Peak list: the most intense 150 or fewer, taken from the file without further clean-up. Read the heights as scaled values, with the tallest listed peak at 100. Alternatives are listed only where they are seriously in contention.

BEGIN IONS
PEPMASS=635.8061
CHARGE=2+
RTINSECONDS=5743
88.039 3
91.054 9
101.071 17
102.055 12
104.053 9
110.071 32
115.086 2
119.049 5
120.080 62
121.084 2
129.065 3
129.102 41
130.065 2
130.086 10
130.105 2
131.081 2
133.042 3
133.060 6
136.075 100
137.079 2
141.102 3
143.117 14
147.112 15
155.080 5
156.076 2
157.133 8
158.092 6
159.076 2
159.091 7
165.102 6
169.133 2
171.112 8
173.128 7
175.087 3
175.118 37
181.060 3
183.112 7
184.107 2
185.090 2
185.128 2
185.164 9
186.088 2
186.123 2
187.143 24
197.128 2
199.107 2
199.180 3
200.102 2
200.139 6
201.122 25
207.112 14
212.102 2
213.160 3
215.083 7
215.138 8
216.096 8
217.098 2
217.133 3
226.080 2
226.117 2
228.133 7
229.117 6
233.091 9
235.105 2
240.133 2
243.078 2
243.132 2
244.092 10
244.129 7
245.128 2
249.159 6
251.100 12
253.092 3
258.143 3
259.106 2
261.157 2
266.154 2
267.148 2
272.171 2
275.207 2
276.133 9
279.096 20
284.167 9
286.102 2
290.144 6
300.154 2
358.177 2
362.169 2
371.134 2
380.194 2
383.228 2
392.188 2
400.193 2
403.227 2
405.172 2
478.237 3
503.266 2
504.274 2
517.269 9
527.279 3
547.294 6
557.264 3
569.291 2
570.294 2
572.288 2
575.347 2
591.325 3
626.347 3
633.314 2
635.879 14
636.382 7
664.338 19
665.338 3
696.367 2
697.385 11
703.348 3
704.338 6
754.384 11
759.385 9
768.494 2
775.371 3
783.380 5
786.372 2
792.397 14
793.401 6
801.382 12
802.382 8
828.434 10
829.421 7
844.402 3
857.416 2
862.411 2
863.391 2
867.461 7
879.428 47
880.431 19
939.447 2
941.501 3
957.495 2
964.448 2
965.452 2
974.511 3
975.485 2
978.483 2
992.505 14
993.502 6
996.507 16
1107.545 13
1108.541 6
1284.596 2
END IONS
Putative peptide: YDISQFNIDR - 99%
Mods: none
Monoisotopic mass: 1269.5990 Da
Mass error: -1.0 ppm
Bond coverage: 9 of 9
Observed mass: 1269.598 Da
What each peak is: 88.039 is imm. D; 101.071 is imm. Q; 120.080 is imm. F; 121.084 is imm. F isotope; 136.075 is imm. Y; 137.079 is imm. Y isotope; 158.092 is y1-NH3; 175.118 is y1; 251.100 is a2; 279.096 is b2; 290.144 is y2; 403.227 is y3; 517.269 is y4; 664.338 is y5; 665.338 is y5 isotope; 775.371 is y6-NH3; 792.397 is y6; 793.401 is y6 isotope; 879.428 is y7; 880.431 is y7 isotope; 975.485 is y8-NH3; 992.505 is y8; 993.502 is y8 isotope; 1107.545 is y9; 1108.541 is y9 isotope

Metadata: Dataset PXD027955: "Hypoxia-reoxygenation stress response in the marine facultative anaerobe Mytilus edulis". Biological source: Mytilus edulis. Sample details: material: digestive gland mitochondria; extract: phosphoprotein enrichment; treatment: hypoxia-reoxygenation (10 min anoxia, 15 min reoxygenation). The peptides come from proteins digested with trypsin. For these measurements the instrument was Q Exactive.